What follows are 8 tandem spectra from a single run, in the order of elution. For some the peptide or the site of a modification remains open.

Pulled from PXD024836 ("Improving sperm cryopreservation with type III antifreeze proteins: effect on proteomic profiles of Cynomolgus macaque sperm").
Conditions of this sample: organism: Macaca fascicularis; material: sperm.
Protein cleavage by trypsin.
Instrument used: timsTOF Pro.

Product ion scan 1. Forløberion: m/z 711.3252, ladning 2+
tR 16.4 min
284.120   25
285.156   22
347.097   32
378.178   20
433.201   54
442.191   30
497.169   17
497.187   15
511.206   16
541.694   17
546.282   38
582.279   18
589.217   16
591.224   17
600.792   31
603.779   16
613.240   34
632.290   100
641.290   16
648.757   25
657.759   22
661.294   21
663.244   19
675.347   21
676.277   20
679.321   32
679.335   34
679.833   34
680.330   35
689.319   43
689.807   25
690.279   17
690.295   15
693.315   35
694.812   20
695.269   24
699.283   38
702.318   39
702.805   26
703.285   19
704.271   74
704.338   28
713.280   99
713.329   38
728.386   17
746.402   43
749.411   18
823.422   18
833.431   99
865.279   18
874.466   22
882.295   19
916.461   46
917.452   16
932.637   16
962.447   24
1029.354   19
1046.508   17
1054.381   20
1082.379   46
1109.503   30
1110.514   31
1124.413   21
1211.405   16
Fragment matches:
int. T[Dehydrated]AE	284.120
y_3+	433.201
b_5+	442.191
y_4+	546.282
b_6+	589.217
y_11++	632.290
b_8-CH4SO+	699.283
precursor-H2O++	702.318
precursor-NH3++	702.805
y_6-H2O+	728.386
y_6+	746.402
y_7+	833.431
y_8-CH4SO+	916.461
y_8-H2O+	962.447
y_9+	1109.503
y_9+ isotope	1110.514
Top candidate: TGT[Dehydrated]AEM[Oxidation]SSILEER [possible, 50%]; alternatively T[Dehydrated]GTAEM[Oxidation]SSILEER [unlikely, 35%]

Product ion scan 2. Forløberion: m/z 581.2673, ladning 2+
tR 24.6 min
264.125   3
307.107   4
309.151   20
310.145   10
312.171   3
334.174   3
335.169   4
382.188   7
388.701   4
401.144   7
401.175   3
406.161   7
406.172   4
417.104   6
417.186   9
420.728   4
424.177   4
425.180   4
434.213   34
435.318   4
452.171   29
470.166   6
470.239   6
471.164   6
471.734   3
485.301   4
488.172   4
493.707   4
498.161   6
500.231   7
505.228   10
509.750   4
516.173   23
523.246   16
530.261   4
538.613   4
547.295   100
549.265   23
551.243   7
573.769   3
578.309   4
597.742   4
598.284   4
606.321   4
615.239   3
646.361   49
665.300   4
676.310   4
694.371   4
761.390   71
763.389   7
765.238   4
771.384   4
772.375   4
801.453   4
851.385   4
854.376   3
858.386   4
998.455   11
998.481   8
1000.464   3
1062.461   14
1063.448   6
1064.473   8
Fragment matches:
b_4+	401.144
int. D[Dehydrated]GM[Oxidation]D	417.104
y_3-NH3+	417.186
y_3+	434.213
b_5-CH4SO+	452.171
a_5+	488.172
b_5-H2O+	498.161
b_5+	516.173
y_4+	547.295
precursor-CH4SO++	549.265
b_6-CH4SO+	551.243
b_6+	615.239
y_5+	646.361
y_6+	761.390
y_9-CH4SO+	998.455
y_9+	1062.461
Top candidate: VD[Dehydrated]GM[Oxidation]DVLC[Carbamidomethyl]VR [probable, 85%]
Explained intensity: 61%
Cleavages seen: 5 of 9
Order not fixed by the main ion series: D2-M4, C8-R10

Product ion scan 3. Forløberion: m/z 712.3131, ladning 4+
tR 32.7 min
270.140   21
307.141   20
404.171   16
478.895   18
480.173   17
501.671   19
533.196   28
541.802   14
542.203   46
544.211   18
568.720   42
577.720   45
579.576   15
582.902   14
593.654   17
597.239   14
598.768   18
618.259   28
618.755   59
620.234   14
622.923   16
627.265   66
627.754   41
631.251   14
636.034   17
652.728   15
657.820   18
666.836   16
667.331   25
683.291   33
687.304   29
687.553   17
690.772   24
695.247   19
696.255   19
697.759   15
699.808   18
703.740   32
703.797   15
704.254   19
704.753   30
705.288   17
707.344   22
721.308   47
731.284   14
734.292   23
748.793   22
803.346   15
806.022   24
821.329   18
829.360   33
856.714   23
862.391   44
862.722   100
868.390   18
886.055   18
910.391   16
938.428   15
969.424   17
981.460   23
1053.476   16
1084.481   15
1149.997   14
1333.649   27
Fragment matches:
y_2+	307.141
y_11++	657.820
y_6+	721.308
y_22+++	829.360
y_23+++	862.391
y_23+++ isotope	862.722
y_7+	868.390
y_16++	938.428
y_8+	981.460
Top candidate: TC[Carbamidomethyl]VADESHAGC[Carbamidomethyl]EKSLHT[Dehydrated]LFGDELC[Carbamidomethyl]K [unlikely, 15%]; alternatively TC[Carbamidomethyl]VADESHAGC[Carbamidomethyl]EKS[Dehydrated]LHTLFGDELC[Carbamidomethyl]K [unlikely, 10%]; alternatively TC[Carbamidomethyl]VADESHAGC[Carbamidomethyl]E[Dehydrated]KSLHTLFGDELC[Carbamidomethyl]K [unlikely, 5%]

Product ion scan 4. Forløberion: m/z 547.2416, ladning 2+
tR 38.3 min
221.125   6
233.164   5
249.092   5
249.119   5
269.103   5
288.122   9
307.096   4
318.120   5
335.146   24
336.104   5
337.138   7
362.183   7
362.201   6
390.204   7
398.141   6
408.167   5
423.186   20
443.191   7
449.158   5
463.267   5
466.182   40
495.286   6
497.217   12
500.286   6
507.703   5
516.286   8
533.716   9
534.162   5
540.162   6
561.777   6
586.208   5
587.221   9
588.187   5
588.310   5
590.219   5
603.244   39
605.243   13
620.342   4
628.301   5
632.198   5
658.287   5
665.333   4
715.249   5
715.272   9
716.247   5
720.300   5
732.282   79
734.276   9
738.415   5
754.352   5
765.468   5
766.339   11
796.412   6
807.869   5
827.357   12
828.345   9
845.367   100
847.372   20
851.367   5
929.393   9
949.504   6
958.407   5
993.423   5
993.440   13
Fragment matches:
a_2+	221.125
b_2+	249.119
int. HM	269.103
y_2-NH3+	318.120
y_2+	335.146
b_3+	362.201
y_6++	423.186
y_3-NH3+	449.158
y_3+	466.182
y_4-NH3+	586.208
y_4+	603.244
b_5+	628.301
y_5-NH3+	715.249
y_5+	732.282
y_6-H2O+	827.357
y_6-NH3+	828.345
y_6+	845.367
Top candidate: TFLEHMC[Carbamidomethyl]R [confident, 99%]
Explained intensity: 54%
Cleavages seen: 5 of 7
Peptide ends: one end was not made by the enzyme
Order not fixed by the main ion series: T1-F2, C7-R8

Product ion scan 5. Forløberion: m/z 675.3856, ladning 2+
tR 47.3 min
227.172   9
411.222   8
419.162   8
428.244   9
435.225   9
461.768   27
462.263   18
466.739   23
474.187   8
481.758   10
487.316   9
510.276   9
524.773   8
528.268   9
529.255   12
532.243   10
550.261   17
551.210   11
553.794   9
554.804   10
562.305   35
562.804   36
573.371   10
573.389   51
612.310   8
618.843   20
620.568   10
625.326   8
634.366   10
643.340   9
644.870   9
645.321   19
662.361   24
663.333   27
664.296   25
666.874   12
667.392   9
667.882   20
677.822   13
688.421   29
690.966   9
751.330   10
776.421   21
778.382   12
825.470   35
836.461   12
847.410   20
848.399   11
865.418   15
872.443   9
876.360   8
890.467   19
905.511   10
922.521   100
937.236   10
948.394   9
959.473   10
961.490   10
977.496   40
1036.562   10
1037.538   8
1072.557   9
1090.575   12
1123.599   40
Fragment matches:
b_2+	227.172
b_4-NH3+	411.222
b_4+	428.244
y_8++	461.768
y_9-NH3++	510.276
y_10-NH3++	553.794
y_10++	562.305
y_10++ isotope	562.804
y_5+	573.389
y_11++	618.843
b_6-NH3+	645.321
b_6+	662.361
int. PHDLSL	663.333
precursor-NH3++	666.874
y_6+	688.421
y_7+	825.470
b_8-H2O+	872.443
b_8+	890.467
y_8-NH3+	905.511
y_8+	922.521
b_9-H2O+	959.473
b_9+	977.496
y_9+	1036.562
b_10-H2O+	1072.557
b_10+	1090.575
y_10+	1123.599
Top candidate: LLSNPHDLSLLK [confident, 99%]
Explained intensity: 58%
Cleavages seen: 10 of 11
Peptide ends: one end was not made by the enzyme
Order not fixed by the main ion series: L11-K12

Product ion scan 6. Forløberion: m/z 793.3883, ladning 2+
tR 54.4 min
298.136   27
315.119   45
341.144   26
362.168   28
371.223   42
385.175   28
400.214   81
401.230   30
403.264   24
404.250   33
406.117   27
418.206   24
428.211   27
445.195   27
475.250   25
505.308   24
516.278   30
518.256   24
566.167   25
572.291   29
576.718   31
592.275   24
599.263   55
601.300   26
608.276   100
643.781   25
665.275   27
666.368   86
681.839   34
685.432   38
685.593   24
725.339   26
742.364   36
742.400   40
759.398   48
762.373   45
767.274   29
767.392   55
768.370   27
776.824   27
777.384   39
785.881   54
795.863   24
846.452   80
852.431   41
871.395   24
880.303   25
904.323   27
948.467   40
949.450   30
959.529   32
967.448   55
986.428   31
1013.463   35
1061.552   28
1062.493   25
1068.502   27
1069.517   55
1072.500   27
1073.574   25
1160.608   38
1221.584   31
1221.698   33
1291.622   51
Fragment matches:
b_4+	371.223
y_8-NH3++	418.206
b_5+	518.256
y_11-H2O++	599.263
y_11++	608.276
y_8+	852.431
y_9-H2O+	949.450
y_9+	967.448
y_10+	1068.502
Top candidate: TGVLM[Oxidation]TDSDFVSAVK [likely, 75%]

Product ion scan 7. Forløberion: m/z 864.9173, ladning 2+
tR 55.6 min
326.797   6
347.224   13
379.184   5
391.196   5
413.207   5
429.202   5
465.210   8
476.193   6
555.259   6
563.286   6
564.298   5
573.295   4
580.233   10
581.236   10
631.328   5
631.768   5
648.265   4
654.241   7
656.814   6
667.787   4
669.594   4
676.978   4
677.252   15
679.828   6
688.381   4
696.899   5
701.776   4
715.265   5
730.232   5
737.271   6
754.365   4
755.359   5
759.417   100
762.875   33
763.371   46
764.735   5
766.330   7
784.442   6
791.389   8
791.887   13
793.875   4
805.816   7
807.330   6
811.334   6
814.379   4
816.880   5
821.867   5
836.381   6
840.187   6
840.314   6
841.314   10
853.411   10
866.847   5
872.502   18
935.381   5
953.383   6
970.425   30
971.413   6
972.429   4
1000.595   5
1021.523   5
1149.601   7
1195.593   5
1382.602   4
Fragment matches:
y_3+	347.224
int. NYI	391.196
b_4+	465.210
b_5+	580.233
b_6-NH3+	677.252
y_13-NH3++	754.365
y_7+	759.417
y_13++	762.875
y_13++ isotope	763.371
int. PYDNYI	766.330
y_14++	791.389
y_14++ isotope	791.887
b_7-NH3+	840.314
y_8+	872.502
b_8-NH3+	953.383
b_8+	970.425
y_10+	1149.601
b_12+	1382.602
Top candidate: FGPYDNYIPVSELSK [confident, 99%]
Explained intensity: 57%
Cleavages seen: 7 of 14
Peptide ends: one end was not made by the enzyme
Order not fixed by the main ion series: P3-Y4, N6-Y7, P9-E12, L13-K15

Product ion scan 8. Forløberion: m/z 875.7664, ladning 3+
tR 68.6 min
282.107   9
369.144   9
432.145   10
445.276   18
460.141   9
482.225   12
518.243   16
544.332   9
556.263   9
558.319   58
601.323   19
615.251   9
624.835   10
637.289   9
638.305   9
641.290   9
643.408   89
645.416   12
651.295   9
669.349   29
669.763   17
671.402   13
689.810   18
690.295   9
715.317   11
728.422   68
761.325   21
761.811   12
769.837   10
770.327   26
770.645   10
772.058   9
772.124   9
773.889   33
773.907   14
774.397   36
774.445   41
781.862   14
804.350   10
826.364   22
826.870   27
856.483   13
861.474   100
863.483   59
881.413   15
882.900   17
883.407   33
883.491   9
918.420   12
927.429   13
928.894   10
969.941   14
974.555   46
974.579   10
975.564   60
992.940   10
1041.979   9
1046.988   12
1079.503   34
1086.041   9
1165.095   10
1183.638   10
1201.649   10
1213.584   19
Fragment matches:
y_4+	445.276
y_10++	544.332
b_12-H2O++	637.289
y_6+	643.408
b_13++	689.810
b_14-NH3++	761.325
b_14++	769.837
y_14++	773.907
y_7+	774.445
b_15++	826.364
b_15++ isotope	826.870
y_8+	861.474
b_8+	881.413
b_16++	882.900
b_16++ isotope	883.407
y_9+	974.579
b_10+	1079.503
Top candidate: SITAQDHQPTPDSC[Carbamidomethyl]IISMVVGQLK [probable, 90%]
Explained intensity: 37%
Cleavages seen: 9 of 23
Peptide ends: one end was not made by the enzyme
Order not fixed by the main ion series: S1-Q8, P9-T10, P11-S13, G21-K24